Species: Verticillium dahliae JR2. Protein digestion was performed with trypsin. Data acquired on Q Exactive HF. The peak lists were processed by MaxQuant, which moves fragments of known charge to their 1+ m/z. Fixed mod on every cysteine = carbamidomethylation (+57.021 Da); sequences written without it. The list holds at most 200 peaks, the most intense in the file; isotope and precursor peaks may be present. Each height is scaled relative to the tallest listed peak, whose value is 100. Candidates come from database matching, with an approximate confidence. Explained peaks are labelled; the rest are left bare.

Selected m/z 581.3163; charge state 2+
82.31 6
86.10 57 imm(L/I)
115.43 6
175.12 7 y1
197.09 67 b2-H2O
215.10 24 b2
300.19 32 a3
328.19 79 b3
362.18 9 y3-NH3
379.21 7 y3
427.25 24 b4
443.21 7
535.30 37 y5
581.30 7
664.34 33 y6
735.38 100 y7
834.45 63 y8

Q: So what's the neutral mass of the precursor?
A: 1160.618 Da, from (m/z − 1.00728) × 2.

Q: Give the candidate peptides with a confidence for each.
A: (ac)-TALVAEGVFGR [99%]

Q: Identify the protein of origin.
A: Calcium-transporting ATPase (VDGE_04091, A0A444S2S4), residues 2 to 12; the same sequence is also encoded elsewhere (other genes: 1).